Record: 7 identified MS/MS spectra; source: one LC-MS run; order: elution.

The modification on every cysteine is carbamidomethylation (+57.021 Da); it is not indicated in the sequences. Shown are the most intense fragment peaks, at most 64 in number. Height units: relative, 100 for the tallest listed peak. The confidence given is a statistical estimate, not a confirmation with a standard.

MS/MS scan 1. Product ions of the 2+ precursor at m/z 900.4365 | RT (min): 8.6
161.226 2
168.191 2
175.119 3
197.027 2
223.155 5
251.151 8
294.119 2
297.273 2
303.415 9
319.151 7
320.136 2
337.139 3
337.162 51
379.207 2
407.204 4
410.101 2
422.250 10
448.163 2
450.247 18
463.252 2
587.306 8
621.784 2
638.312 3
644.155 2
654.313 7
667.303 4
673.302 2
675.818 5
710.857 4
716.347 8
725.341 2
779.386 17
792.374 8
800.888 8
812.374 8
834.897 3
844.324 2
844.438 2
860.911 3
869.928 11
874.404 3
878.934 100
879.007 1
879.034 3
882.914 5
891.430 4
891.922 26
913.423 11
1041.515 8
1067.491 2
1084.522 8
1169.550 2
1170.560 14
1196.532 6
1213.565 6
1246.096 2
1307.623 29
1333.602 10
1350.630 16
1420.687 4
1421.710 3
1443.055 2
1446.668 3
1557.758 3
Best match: AQHIHEK[Carbamyl]TSSSTTSSR
Conf.: 90%
Error: +1.5 ppm | Organism: Candidatus Nitrospira | Precursor neutral mass: 1798.858 Da
Explained peaks:
161.226 2 unknown
168.191 2 unknown
175.119 3 y1
197.027 2 unknown
223.155 5 internal-HI-CO
251.151 8 internal-HI
294.119 2 unknown
297.273 2 unknown
303.415 9 unknown
319.151 7 b3-H2O
320.136 2 b3-NH3
337.139 3 unknown
337.162 51 b3
379.207 2 internal-QHI
407.204 4 unknown
410.101 2 unknown
422.250 10 a4
448.163 2 unknown
450.247 18 b4
463.252 2 unknown
587.306 8 b5
621.784 2 unknown
638.312 3 y6
644.155 2 unknown
654.313 7 unknown
667.303 4 unknown
673.302 2 unknown
675.818 5 b12 2+
710.857 4 unknown
716.347 8 b6
725.341 2 y7
779.386 17 unknown
792.374 8 y14-NH3 2+
800.888 8 y14 2+
812.374 8 y8
834.897 3 unknown
844.324 2 unknown
844.438 2 unknown
860.911 3 unknown
869.928 11 unknown
874.404 3 unknown
878.934 100 unknown
879.007 1 unknown
879.034 3 unknown
882.914 5 unknown
891.430 4 parent-H2O 2+
891.922 26 parent-NH3 2+
913.423 11 y9
1041.515 8 unknown
1067.491 2 y10-NH3
1084.522 8 y10
1169.550 2 unknown
1170.560 14 unknown
1196.532 6 y11-NH3
1213.565 6 y11
1246.096 2 unknown
1307.623 29 unknown
1333.602 10 b12-NH3
1350.630 16 b12
1420.687 4 unknown
1421.710 3 unknown
1443.055 2 unknown
1446.668 3 unknown
1557.758 3 unknown

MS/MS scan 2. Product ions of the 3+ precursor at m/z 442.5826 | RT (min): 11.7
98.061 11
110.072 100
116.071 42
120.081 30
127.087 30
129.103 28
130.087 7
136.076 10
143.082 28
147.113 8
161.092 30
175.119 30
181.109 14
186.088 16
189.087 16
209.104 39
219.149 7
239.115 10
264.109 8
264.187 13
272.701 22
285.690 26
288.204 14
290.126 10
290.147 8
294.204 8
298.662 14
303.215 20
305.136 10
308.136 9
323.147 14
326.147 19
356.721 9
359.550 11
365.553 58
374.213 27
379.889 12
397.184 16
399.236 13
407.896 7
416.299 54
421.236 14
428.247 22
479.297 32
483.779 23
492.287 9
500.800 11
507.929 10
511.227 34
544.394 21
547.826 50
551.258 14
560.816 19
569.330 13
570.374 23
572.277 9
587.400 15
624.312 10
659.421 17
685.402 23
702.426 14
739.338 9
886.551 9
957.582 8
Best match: STHANLDK[Carbamyl]IRK
Conf.: 90%
Error: +3.6 ppm | Organism: Candidatus Nitrospira | Precursor neutral mass: 1324.726 Da
Explained peaks:
98.061 11 unknown
110.072 100 imm(H)
116.071 42 unknown
120.081 30 unknown
127.087 30 unknown
129.103 28 y1-H2O
130.087 7 y1-NH3
136.076 10 unknown
143.082 28 unknown
147.113 8 y1
161.092 30 a2
175.119 30 unknown
181.109 14 unknown
186.088 16 unknown
189.087 16 b2
209.104 39 unknown
219.149 7 unknown
239.115 10 unknown
264.109 8 unknown
264.187 13 unknown
272.701 22 unknown
285.690 26 y4-NH3 2+
288.204 14 unknown
290.126 10 unknown
290.147 8 unknown
294.204 8 y4 2+
298.662 14 unknown
303.215 20 y2
305.136 10 unknown
308.136 9 b3-H2O
323.147 14 internal-HAN
326.147 19 b3
356.721 9 unknown
359.550 11 unknown
365.553 58 unknown
374.213 27 unknown
379.889 12 y9 3+
397.184 16 b4
399.236 13 unknown
407.896 7 unknown
416.299 54 y3
421.236 14 unknown
428.247 22 unknown
479.297 32 unknown
483.779 23 unknown
492.287 9 y8-NH3 2+
500.800 11 y8 2+
507.929 10 unknown
511.227 34 b5
544.394 21 unknown
547.826 50 unknown
551.258 14 unknown
560.816 19 y9-NH3 2+
569.330 13 y9 2+
570.374 23 y4-NH3
572.277 9 unknown
587.400 15 y4
624.312 10 b6
659.421 17 unknown
685.402 23 y5-NH3
702.426 14 y5
739.338 9 b7
886.551 9 unknown
957.582 8 unknown

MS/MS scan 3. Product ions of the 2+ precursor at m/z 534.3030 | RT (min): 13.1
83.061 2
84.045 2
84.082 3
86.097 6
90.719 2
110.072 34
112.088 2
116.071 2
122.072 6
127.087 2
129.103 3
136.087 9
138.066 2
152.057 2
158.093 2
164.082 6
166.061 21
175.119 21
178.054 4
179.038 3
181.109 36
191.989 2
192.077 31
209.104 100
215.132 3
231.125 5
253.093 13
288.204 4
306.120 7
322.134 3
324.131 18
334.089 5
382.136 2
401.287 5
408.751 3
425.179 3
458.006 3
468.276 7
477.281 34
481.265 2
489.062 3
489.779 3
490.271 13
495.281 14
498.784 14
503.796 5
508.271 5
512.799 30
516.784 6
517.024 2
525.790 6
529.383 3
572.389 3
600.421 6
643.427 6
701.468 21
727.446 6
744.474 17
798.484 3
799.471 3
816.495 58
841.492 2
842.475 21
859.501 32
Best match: AHDTAK[Carbamyl]LIR
Conf.: 85%
Error: +2.9 ppm | Organism: Candidatus Nitrospira | Precursor neutral mass: 1066.591 Da
Explained peaks:
83.061 2 unknown
84.045 2 unknown
84.082 3 unknown
86.097 6 imm(L/I)
90.719 2 unknown
110.072 34 imm(H)
112.088 2 imm(R-NH3)
116.071 2 unknown
122.072 6 unknown
127.087 2 unknown
129.103 3 unknown
136.087 9 unknown
138.066 2 unknown
152.057 2 unknown
158.093 2 y1-NH3
164.082 6 unknown
166.061 21 unknown
175.119 21 y1
178.054 4 unknown
179.038 3 unknown
181.109 36 a2
191.989 2 unknown
192.077 31 unknown
209.104 100 b2
215.132 3 unknown
231.125 5 unknown
253.093 13 internal-HD
288.204 4 y2
306.120 7 b3-H2O
322.134 3 unknown
324.131 18 b3
334.089 5 unknown
382.136 2 unknown
401.287 5 y3
408.751 3 unknown
425.179 3 b4
458.006 3 unknown
468.276 7 unknown
477.281 34 unknown
481.265 2 unknown
489.062 3 unknown
489.779 3 y8-H2O 2+
490.271 13 y8-NH3 2+
495.281 14 unknown
498.784 14 y8 2+
503.796 5 unknown
508.271 5 unknown
512.799 30 unknown
516.784 6 unknown
517.024 2 unknown
525.790 6 parent-NH3 2+
529.383 3 unknown
572.389 3 y4
600.421 6 unknown
643.427 6 y5
701.468 21 unknown
727.446 6 y6-NH3
744.474 17 y6
798.484 3 unknown
799.471 3 unknown
816.495 58 unknown
841.492 2 y7-H2O
842.475 21 y7-NH3
859.501 32 y7

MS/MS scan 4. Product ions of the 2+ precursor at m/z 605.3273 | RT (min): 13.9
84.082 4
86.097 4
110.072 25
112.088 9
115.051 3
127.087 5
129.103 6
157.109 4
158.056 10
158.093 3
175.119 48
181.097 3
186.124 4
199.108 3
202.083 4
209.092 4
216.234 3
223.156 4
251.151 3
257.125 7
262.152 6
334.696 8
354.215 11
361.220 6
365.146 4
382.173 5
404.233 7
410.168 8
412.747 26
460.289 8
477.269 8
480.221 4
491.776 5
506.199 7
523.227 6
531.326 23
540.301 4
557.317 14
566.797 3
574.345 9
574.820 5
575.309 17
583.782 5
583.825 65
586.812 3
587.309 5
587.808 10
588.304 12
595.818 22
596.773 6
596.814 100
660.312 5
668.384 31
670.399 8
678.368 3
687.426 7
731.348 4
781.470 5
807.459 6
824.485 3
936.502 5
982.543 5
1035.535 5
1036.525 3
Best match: EPSNIHAVVSR isolated at M+1
Conf.: 99%
Organism: Candidatus Nitrospira | Precursor neutral mass: 1208.640 Da (M+1 peak)
Explained peaks:
84.082 4 unknown
86.097 4 imm(L/I)
110.072 25 imm(H)
112.088 9 imm(R-NH3)
115.051 3 unknown
127.087 5 unknown
129.103 6 unknown
157.109 4 y1-H2O
158.056 10 unknown
158.093 3 y1-NH3
175.119 48 y1
181.097 3 unknown
186.124 4 unknown
199.108 3 a2
202.083 4 unknown
209.092 4 b2-H2O
216.234 3 unknown
223.156 4 unknown
251.151 3 unknown
257.125 7 unknown
262.152 6 y2
334.696 8 y6 2+
354.215 11 unknown
361.220 6 y3
365.146 4 unknown
382.173 5 unknown
404.233 7 unknown
410.168 8 b4-H2O
412.747 26 unknown
460.289 8 y4
477.269 8 unknown
480.221 4 unknown
491.776 5 y9 2+
506.199 7 unknown
523.227 6 unknown
531.326 23 y5
540.301 4 y10 2+
557.317 14 unknown
566.797 3 unknown
574.345 9 unknown
574.820 5 unknown
575.309 17 unknown
583.782 5 unknown
583.825 65 unknown
586.812 3 unknown
587.309 5 unknown
587.808 10 unknown
588.304 12 unknown
595.818 22 parent-H2O 2+
596.773 6 unknown
596.814 100 unknown
660.312 5 b6-H2O
668.384 31 y6
670.399 8 unknown
678.368 3 unknown
687.426 7 unknown
731.348 4 b7-H2O
781.470 5 y7
807.459 6 unknown
824.485 3 unknown
936.502 5 unknown
982.543 5 y9
1035.535 5 unknown
1036.525 3 unknown

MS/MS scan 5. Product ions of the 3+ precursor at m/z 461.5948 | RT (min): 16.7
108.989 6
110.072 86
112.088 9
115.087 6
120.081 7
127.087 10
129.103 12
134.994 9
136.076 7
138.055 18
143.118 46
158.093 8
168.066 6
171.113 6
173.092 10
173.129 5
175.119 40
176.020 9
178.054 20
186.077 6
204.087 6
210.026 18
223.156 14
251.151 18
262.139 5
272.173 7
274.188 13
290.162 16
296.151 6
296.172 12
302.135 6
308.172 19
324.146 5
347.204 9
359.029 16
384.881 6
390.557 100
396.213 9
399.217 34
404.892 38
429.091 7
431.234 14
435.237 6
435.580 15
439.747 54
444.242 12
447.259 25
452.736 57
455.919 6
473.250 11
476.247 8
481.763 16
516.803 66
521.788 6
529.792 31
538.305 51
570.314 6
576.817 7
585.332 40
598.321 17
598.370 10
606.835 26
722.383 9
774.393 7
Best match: GLHLK[Carbamyl]AERYPR
Conf.: 90%
Error: +3.4 ppm | Organism: Candidatus Nitrospira | Precursor neutral mass: 1381.763 Da
Explained peaks:
108.989 6 unknown
110.072 86 imm(H)
112.088 9 imm(R-NH3)
115.087 6 unknown
120.081 7 unknown
127.087 10 unknown
129.103 12 unknown
134.994 9 unknown
136.076 7 imm(Y)
138.055 18 unknown
143.118 46 a2
158.093 8 y1-NH3
168.066 6 unknown
171.113 6 b2
173.092 10 unknown
173.129 5 unknown
175.119 40 y1
176.020 9 unknown
178.054 20 unknown
186.077 6 unknown
204.087 6 unknown
210.026 18 unknown
223.156 14 unknown
251.151 18 unknown
262.139 5 unknown
272.173 7 y2
274.188 13 unknown
290.162 16 b3-H2O
296.151 6 unknown
296.172 12 y4 2+
302.135 6 unknown
308.172 19 b3
324.146 5 unknown
347.204 9 unknown
359.029 16 unknown
384.881 6 unknown
390.557 100 unknown
396.213 9 y6 2+
399.217 34 unknown
404.892 38 y9 3+
429.091 7 unknown
431.234 14 unknown
435.237 6 y3
435.580 15 unknown
439.747 54 unknown
444.242 12 unknown
447.259 25 unknown
452.736 57 unknown
455.919 6 parent-NH3 3+
473.250 11 y7-NH3 2+
476.247 8 unknown
481.763 16 y7 2+
516.803 66 unknown
521.788 6 unknown
529.792 31 y8-NH3 2+
538.305 51 y8 2+
570.314 6 unknown
576.817 7 unknown
585.332 40 unknown
598.321 17 y9-NH3 2+
598.370 10 unknown
606.835 26 y9 2+
722.383 9 unknown
774.393 7 y6-NH3

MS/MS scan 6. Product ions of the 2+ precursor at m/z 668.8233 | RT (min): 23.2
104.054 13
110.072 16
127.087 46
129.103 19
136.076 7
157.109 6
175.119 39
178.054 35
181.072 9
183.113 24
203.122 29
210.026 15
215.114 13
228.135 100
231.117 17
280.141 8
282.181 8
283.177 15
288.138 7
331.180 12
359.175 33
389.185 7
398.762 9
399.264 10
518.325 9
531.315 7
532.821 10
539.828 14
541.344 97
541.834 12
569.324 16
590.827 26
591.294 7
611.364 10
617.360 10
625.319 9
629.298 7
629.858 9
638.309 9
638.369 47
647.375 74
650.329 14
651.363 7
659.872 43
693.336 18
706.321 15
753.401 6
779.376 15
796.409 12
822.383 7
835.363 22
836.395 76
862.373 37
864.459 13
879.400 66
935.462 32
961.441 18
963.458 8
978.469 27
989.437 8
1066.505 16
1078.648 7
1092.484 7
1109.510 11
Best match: GAVMVGESEMK[Carbamyl]R
Conf.: 85%
Error: +3.4 ppm | Organism: Candidatus Nitrospira | Precursor neutral mass: 1335.632 Da
Explained peaks:
104.054 13 imm(M)
110.072 16 unknown
127.087 46 unknown
129.103 19 unknown
136.076 7 unknown
157.109 6 y1-H2O
175.119 39 y1
178.054 35 unknown
181.072 9 unknown
183.113 24 unknown
203.122 29 unknown
210.026 15 unknown
215.114 13 unknown
228.135 100 b3
231.117 17 unknown
280.141 8 unknown
282.181 8 unknown
283.177 15 unknown
288.138 7 internal-MVG
331.180 12 a4
359.175 33 b4
389.185 7 unknown
398.762 9 unknown
399.264 10 unknown
518.325 9 unknown
531.315 7 unknown
532.821 10 unknown
539.828 14 unknown
541.344 97 unknown
541.834 12 unknown
569.324 16 unknown
590.827 26 unknown
591.294 7 unknown
611.364 10 unknown
617.360 10 unknown
625.319 9 unknown
629.298 7 unknown
629.858 9 unknown
638.309 9 unknown
638.369 47 unknown
647.375 74 unknown
650.329 14 unknown
651.363 7 unknown
659.872 43 unknown
693.336 18 y5
706.321 15 unknown
753.401 6 unknown
779.376 15 unknown
796.409 12 unknown
822.383 7 y6
835.363 22 unknown
836.395 76 unknown
862.373 37 y7-NH3
864.459 13 unknown
879.400 66 y7
935.462 32 unknown
961.441 18 y8-NH3
963.458 8 unknown
978.469 27 y8
989.437 8 unknown
1066.505 16 unknown
1078.648 7 unknown
1092.484 7 y9-NH3
1109.510 11 y9

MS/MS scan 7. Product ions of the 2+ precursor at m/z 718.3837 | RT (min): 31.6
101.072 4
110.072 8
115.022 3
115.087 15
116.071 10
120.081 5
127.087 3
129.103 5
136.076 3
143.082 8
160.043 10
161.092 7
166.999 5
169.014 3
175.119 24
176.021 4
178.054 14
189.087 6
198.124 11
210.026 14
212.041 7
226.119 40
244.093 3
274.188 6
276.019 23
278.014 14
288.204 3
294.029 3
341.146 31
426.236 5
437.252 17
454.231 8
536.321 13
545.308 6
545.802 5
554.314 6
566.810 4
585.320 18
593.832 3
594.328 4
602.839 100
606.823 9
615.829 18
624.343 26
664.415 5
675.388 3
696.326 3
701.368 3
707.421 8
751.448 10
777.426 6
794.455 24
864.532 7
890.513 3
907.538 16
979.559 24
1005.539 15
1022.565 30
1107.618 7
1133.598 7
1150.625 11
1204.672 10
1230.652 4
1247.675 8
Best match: STPQDLSK[Carbamyl]VYVR
Conf.: 90%
Error: +4.3 ppm | Organism: Candidatus Nitrospira | Precursor neutral mass: 1434.753 Da
Explained peaks:
101.072 4 imm(Q)
110.072 8 unknown
115.022 3 unknown
115.087 15 unknown
116.071 10 unknown
120.081 5 unknown
127.087 3 unknown
129.103 5 unknown
136.076 3 imm(Y)
143.082 8 unknown
160.043 10 unknown
161.092 7 a2
166.999 5 unknown
169.014 3 unknown
175.119 24 y1
176.021 4 unknown
178.054 14 unknown
189.087 6 b2
198.124 11 unknown
210.026 14 unknown
212.041 7 unknown
226.119 40 unknown
244.093 3 unknown
274.188 6 y2
276.019 23 unknown
278.014 14 unknown
288.204 3 unknown
294.029 3 unknown
341.146 31 internal-PQD
426.236 5 unknown
437.252 17 y3
454.231 8 internal-PQDL
536.321 13 y4
545.308 6 unknown
545.802 5 unknown
554.314 6 unknown
566.810 4 y9-H2O 2+
585.320 18 unknown
593.832 3 unknown
594.328 4 unknown
602.839 100 unknown
606.823 9 unknown
615.829 18 y10-NH3 2+
624.343 26 y10 2+
664.415 5 unknown
675.388 3 unknown
696.326 3 unknown
701.368 3 unknown
707.421 8 y5
751.448 10 unknown
777.426 6 y6-NH3
794.455 24 y6
864.532 7 unknown
890.513 3 y7-NH3
907.538 16 y7
979.559 24 unknown
1005.539 15 y8-NH3
1022.565 30 y8
1107.618 7 unknown
1133.598 7 y9-NH3
1150.625 11 y9
1204.672 10 unknown
1230.652 4 y10-NH3
1247.675 8 y10

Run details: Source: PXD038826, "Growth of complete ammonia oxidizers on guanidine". In terms of species, the sample is from Candidatus Nitrospira inopinata. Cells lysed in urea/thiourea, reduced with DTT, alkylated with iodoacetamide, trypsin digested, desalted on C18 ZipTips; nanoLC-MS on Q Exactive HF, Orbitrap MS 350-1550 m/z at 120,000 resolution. The protease used was trypsin. MS instrument: Q Exactive HF | fragmentation: HCD.